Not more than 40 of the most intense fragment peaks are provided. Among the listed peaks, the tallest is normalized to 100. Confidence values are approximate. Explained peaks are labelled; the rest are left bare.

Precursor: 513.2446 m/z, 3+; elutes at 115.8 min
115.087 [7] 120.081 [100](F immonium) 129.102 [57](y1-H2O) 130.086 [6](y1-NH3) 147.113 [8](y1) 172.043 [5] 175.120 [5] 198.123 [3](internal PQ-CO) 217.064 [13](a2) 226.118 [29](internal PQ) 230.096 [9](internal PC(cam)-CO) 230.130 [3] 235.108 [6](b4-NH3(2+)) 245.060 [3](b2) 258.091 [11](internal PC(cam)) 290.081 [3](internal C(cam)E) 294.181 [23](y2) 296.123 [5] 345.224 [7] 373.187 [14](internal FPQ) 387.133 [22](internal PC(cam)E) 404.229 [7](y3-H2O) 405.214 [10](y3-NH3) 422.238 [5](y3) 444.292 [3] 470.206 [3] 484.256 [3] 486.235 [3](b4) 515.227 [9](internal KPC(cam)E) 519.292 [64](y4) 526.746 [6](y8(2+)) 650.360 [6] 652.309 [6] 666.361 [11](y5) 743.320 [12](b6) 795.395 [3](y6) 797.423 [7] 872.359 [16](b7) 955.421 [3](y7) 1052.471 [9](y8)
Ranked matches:
  C(pyrocam)TLKPC(cam)EFPQFK (confidence 75%)
Observed mass: 1536.712 Da

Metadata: Cleaved with trypsin. MS used: Q Exactive Plus.